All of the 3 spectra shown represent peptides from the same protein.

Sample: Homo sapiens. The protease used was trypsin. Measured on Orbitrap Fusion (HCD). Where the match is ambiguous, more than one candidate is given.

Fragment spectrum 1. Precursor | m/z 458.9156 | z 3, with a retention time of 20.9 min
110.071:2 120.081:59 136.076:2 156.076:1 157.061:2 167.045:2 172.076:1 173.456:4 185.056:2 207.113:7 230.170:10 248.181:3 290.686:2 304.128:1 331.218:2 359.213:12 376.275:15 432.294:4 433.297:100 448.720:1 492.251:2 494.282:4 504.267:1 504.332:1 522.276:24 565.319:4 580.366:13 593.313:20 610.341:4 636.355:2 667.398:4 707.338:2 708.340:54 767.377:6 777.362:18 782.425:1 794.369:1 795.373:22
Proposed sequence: (tmt)-EYADSFGK(tmt) 99%
Peak assignments:
mz,ion
120.08,F immonium
136.08,Y immonium
230.17,tag ion
290.69,y3++
331.22,a1
359.21,b1
376.28,y1
433.30,y2
494.28,a2
504.27,b2-H2O
522.28,b2
565.32,a3
580.37,y3
593.31,b3
667.40,y4
708.34,b4
767.38,a5
777.36,b5-H2O
782.43,y5
795.37,b5

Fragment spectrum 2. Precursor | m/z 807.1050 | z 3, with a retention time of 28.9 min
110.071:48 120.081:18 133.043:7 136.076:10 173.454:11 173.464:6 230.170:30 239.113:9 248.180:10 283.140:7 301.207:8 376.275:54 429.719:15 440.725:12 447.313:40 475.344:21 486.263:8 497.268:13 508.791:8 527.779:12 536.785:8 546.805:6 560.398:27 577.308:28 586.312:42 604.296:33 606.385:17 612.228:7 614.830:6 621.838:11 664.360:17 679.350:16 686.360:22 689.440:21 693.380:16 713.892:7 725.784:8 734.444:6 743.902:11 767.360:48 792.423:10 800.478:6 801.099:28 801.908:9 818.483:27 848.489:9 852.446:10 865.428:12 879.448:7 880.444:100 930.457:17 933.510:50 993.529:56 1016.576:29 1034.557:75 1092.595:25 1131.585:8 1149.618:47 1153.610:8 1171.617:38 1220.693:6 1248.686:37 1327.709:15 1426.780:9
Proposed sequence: (tmt)-AMGDYLIVGVHTDEEIAK(tmt) 99%
Peak assignments:
mz,ion
110.07,H immonium
136.08,Y immonium
230.17,tag ion
239.11,int. HT
301.21,b1
376.28,y1
447.31,y2
560.40,y3
577.31,y8-H2O++
586.31,y8++
604.30,b4
664.36,y10++
689.44,y4
693.38,b11++
713.89,y11++
743.90,b12++
767.36,b5
800.48,y5-H2O
801.10,precursor-H2O+++
818.48,y5
852.45,a6
880.44,b6
930.46,b15++
933.51,y6
993.53,b7
1034.56,y7
1092.60,b8
1149.62,b9
1153.61,y8-H2O
1171.62,y8
1220.69,a10
1248.69,b10
1327.71,y10
1426.78,y11
Probably mixed in: (tmt)-AYHEQLTVAEITNAC(cam)FEPANQMVK(tmt), 4+, precursor 806.42. Ions: y2 475.34, y3 606.39, y4 734.44, y5 848.49, y7 1016.58

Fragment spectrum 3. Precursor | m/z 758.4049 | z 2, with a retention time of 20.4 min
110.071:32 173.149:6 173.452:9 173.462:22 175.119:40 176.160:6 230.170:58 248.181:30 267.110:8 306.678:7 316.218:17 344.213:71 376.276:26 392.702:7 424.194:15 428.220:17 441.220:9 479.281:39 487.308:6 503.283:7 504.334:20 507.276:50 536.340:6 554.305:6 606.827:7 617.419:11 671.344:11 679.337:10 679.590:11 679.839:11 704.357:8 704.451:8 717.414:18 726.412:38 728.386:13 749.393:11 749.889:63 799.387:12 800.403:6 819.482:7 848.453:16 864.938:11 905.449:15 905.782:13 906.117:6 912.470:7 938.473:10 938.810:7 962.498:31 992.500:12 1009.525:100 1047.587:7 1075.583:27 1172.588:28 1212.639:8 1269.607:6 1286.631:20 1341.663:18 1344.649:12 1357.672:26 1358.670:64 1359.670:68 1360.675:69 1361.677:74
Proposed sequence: (tmt)-NYPIMNLHER 99%
Peak assignments:
mz,ion
110.07,H immonium
175.12,y1
230.17,tag ion
267.11,int. HE
316.22,a1
344.21,b1
424.19,y3-NH3
441.22,y3
479.28,a2
507.28,b2
554.31,y4
606.83,b8++
671.34,b9++
717.41,b4
749.39,precursor-H2O++
749.89,precursor-NH3++
799.39,y6
848.45,b5
912.47,y7
962.50,b6
992.50,y8-NH3
1009.53,y8
1047.59,a7
1075.58,b7
1172.59,y9
1212.64,b8

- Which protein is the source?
  Ethanolamine-phosphate cytidylyltransferase (PCYT2, Q99447).

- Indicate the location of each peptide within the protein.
  AMGDYLIVGVHTDEEIAK (47-64), EYADSFGK (172-179), NYPIMNLHER (262-271).

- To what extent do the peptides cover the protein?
  Sequence coverage is 9% (36 of 389 residues).